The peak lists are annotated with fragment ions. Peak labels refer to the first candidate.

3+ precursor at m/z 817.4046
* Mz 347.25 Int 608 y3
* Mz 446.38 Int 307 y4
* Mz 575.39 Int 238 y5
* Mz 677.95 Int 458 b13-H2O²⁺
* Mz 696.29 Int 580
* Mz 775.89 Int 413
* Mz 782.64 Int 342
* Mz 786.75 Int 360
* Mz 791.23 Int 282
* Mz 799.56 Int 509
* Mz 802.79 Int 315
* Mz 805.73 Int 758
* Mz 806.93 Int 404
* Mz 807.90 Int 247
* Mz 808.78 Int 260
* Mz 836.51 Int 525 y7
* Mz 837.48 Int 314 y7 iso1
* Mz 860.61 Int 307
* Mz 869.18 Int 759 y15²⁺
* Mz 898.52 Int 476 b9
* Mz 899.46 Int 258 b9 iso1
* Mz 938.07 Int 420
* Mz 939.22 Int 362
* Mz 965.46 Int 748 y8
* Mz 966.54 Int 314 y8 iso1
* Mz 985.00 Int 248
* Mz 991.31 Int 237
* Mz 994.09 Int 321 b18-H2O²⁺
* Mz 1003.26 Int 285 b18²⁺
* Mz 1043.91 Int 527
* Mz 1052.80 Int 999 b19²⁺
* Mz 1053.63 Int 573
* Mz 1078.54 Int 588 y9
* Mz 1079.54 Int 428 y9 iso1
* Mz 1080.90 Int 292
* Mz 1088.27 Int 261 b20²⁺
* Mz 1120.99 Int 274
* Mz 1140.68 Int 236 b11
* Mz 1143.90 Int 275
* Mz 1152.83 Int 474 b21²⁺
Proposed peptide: EESPSAIAILETMIENFEVAEK (confidence 90%)
Molecular formula: C107H172N24O39S
Matched intensity: 52%
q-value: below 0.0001
Measured neutral mass: 2449.192 Da
Stretches of unproven order: E1-I7, A8-I9, L10-E11, T12-M13, N16-F17

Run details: The sample was sourced from Eubacterium limosum. Recorded for this sample: strain: ATCC 8486; material: cells; medium: defined medium with 50 mM proline betaine; treatment: growth substrate proline betaine. Cleavage enzyme: trypsin. Mass spectrometer used: Orbitrap Fusion. Fragment tolerance: 0.5 m/z.